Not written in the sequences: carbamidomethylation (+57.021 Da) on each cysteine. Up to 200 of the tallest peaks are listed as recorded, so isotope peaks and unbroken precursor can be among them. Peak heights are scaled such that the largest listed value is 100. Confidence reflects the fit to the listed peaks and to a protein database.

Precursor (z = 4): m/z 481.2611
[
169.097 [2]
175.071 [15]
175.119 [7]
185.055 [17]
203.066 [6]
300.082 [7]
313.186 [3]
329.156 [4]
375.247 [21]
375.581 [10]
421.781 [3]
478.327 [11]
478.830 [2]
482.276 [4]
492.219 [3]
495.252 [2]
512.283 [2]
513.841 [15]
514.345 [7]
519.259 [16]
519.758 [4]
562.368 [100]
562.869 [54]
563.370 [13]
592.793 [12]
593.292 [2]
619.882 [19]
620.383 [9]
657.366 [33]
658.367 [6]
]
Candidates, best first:
1. QAIQALLFGADHPAVTGGR (confidence 90%)
Modified residues: none
Calculated mass: 1921.0170 Da
Error: -0.9 ppm
Matched intensity: 21%
Protein: Aminotransferase (amaC, Q88GX7)
Position in protein: 77-95
Observed mass: 1921.015 Da
Assignments: 657.366 -> y(7); 519.259 -> y(11)^2+; 592.793 -> y(12)^2+; 175.119 -> y(1); 658.367 -> y(7) isotope; 519.758 -> y(11)^2+ isotope; 313.186 -> b(3); 593.292 -> y(12)^2+ isotope; 512.283 -> b(5); 495.252 -> b(5)-NH3

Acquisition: Sample from Pseudomonas putida KT2440. The enzyme used for digestion was trypsin. The instrument used was LTQ Orbitrap XL.